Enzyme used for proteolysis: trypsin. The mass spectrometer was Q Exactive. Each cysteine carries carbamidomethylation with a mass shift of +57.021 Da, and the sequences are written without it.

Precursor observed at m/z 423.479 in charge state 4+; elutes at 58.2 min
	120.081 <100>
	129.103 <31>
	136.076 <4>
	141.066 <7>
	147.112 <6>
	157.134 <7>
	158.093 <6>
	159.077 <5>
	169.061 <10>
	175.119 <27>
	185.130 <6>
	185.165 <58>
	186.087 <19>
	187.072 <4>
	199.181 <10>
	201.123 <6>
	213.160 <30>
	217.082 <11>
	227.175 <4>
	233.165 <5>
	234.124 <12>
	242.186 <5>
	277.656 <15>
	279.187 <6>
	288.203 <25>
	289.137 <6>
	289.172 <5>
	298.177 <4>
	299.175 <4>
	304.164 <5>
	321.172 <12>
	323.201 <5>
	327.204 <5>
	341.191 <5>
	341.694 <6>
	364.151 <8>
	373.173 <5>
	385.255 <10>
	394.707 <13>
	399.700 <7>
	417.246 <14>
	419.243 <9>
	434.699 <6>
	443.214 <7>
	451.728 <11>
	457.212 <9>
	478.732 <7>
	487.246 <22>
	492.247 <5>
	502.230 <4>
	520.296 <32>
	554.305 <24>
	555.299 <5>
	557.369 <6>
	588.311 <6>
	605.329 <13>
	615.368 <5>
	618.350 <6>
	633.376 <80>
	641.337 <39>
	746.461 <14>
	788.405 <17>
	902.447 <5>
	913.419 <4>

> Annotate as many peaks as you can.
120.08: immonium F; 641.34: y5; 175.12: y1; 288.20: y2; 554.31: y4; 487.25: y8 2+; 186.09: internal-AN; 788.41: y6; 277.66: y4 2+; 417.25: y3; 394.71: y6 2+; 605.33: b5; 321.17: y5 2+; 217.08: internal-SE; 451.73: y7 2+; 364.15: internal-SEF; 157.13: internal-LA-CO; 478.73: y8-NH3 2+; 443.21: y7-NH3 2+; 158.09: y1-NH3; 185.13: internal-LA; 242.19: b2; 492.25: internal-KSEF; 902.45: y7

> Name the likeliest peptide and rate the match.
LKSEFLANFSHEIR, almost certain, 99%

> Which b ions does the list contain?
b2 and b5.

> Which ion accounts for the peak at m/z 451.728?
The ion y7 2+ accounts for m/z 451.728: the last 7 residues (NFSHEIR), charge 2+.

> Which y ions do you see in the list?
y1, y2, y3, y4, y5, y6, y7 and y8.